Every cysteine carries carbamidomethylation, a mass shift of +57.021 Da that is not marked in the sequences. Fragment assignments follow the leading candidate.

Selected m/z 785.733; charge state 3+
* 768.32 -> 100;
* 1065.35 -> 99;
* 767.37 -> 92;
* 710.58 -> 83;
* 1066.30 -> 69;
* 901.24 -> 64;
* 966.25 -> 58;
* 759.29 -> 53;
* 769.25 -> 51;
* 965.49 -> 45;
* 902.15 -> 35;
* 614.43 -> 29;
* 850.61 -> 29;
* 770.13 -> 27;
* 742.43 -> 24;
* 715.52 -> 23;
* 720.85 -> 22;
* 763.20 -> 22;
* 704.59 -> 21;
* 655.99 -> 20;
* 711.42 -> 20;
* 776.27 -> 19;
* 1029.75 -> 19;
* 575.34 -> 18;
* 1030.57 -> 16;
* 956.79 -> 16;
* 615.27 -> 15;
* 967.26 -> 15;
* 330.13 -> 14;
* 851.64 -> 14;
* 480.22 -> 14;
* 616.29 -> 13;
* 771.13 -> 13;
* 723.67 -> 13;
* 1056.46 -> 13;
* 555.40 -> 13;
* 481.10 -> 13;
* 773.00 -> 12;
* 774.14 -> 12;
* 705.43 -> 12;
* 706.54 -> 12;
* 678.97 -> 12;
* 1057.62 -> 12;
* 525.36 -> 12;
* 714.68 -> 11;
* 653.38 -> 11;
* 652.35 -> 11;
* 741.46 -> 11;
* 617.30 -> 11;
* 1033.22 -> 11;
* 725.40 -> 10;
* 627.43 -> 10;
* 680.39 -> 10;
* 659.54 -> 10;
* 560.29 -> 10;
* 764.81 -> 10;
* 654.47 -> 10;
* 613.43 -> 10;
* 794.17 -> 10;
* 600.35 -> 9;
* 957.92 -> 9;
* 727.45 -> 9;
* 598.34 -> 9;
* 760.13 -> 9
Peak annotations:
m/z 655.99: y12^2+ or b6
m/z 710.58: y19^3+
m/z 850.61: y15^2+
m/z 901.24: y16^2+
m/z 965.49: y17^2+
m/z 1065.35: y19^2+
Peptide candidates:
#1 LIAQETIM[Oxidation]ESLDGLHLPESSR | 90%
Mods: oxidation on M8 | Molecular formula: C100H167N27O36S | Calculated monoisotopic mass: 2354.1788 Da | Intensity explained: 23% | Cleavages seen: 4 of 20 | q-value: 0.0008 | Source protein: N-acetylneuraminate (7)9-O-acetyltransferase (CASD1, Q96PB1) | Residues: 259-279 | Protein's organism: Homo sapiens | Order not shown by the fragments: A3-Q4, I7-R21

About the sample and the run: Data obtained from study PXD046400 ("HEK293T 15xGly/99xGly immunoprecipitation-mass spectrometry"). Species sampled: Homo sapiens. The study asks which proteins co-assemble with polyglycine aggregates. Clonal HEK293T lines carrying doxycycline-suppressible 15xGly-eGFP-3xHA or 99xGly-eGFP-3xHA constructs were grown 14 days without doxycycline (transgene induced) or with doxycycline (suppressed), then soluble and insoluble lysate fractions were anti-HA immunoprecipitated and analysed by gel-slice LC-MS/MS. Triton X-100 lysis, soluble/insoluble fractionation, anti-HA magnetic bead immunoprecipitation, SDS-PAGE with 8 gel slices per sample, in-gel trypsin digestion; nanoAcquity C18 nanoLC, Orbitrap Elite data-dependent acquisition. Recorded for this sample: strain: HEK293T; material: cells; extract: anti-HA immunoprecipitate. Protein cleavage by trypsin. Fragment spectra were generated by CID and measured on LTQ Orbitrap Elite. Fragment m/z values are accurate only to about 0.5.